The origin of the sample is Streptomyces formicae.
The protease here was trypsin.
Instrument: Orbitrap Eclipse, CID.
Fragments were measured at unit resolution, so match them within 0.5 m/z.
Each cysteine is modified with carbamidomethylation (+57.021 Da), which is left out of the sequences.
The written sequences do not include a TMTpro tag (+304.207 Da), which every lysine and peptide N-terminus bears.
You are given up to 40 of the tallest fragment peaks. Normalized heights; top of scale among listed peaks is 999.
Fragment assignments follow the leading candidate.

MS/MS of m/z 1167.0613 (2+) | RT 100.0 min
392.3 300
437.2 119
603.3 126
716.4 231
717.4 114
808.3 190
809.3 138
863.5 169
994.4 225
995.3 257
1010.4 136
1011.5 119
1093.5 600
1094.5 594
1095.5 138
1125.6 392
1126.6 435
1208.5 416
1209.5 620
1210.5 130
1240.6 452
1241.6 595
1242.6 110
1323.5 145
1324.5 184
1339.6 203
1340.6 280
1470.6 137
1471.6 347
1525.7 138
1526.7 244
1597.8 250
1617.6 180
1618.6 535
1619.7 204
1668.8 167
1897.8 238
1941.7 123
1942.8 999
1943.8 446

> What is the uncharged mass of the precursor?
By the relation M = (m/z − 1.00728) × 2, M is 2332.108 Da.

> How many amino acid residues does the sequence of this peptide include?
Number of residues: 17.

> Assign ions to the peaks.
392.3 (b1); 437.2 (y3); 603.3 (b3); 716.4 (b4); 717.4 (b4 iso1); 808.3 (y7); 863.5 (b5); 994.4 (y8); 1010.4 (b6); 1093.5 (y9); 1125.6 (b7); 1208.5 (y10); 1240.6 (b8); 1323.5 (y11); 1339.6 (b9); 1470.6 (y12); 1525.7 (b10); 1617.6 (y13); 1941.7 (y16)

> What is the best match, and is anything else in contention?
1. SPNIFFDDVWAANDDFR (prob. 99%)

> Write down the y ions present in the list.
y3, y7, y8, y9, y10, y11, y12, y13 and y16.

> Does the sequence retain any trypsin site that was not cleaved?
No missed cleavages.

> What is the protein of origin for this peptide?
Aldehyde dehydrogenase (KY5_0560, A0A291Q245), residues 268 to 284.